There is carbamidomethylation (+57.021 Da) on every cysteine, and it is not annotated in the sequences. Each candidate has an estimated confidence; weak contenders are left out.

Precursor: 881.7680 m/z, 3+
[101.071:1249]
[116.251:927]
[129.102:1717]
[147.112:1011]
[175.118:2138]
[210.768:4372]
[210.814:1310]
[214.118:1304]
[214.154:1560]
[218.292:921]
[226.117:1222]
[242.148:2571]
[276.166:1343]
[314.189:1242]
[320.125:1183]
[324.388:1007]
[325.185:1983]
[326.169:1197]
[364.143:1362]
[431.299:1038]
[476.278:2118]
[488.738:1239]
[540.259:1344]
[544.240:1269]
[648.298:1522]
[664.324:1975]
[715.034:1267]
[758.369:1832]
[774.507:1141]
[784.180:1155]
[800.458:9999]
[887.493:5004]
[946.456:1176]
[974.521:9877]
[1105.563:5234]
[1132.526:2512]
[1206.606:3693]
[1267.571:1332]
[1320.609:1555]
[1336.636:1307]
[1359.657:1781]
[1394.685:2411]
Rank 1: QLTMSSIQSSSVSTTMSSPQVTVTR (confidence 0.99)
Modifications: none | Chemical formula: C107H187N31O42S2 | Calculated mass: 2642.2891 Da | Precursor mass error: -2.6 ppm | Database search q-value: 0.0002 | Protein: Major antigen-like (LOC116302485, A0A6P8ILG1) | Measured neutral mass: 2642.282 Da | Stretches of unproven order: Q1-L2, T3-S6, I7-V12, P19-V21, T22-V23
Peak labels:
[101.071:1249] a1
[116.251:927] n/a
[129.102:1717] n/a
[147.112:1011] n/a
[175.118:2138] y1
[210.768:4372] n/a
[210.814:1310] n/a
[214.118:1304] n/a
[214.154:1560] a2
[218.292:921] n/a
[226.117:1222] PQ internal
[242.148:2571] b2
[276.166:1343] y2
[314.189:1242] n/a
[320.125:1183] TMS internal
[324.388:1007] n/a
[325.185:1983] b3-H2O
[326.169:1197] b3-NH3
[364.143:1362] n/a
[431.299:1038] n/a
[476.278:2118] y4
[488.738:1239] n/a
[540.259:1344] n/a
[544.240:1269] b5-NH3
[648.298:1522] b6
[664.324:1975] n/a
[715.034:1267] n/a
[758.369:1832] n/a
[774.507:1141] n/a
[784.180:1155] n/a
[800.458:9999] y7
[887.493:5004] y8
[946.456:1176] n/a
[974.521:9877] y9
[1105.563:5234] y10
[1132.526:2512] b11-H2O
[1206.606:3693] y11
[1267.571:1332] n/a
[1320.609:1555] n/a
[1336.636:1307] b13
[1359.657:1781] n/a
[1394.685:2411] y13

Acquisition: The sample analysed here came from Actinia fragacea. Sample conditions: extract: SDT buffer protein extract, trypsin digest. The digest was prepared with trypsin. Data acquired on Q Exactive HF.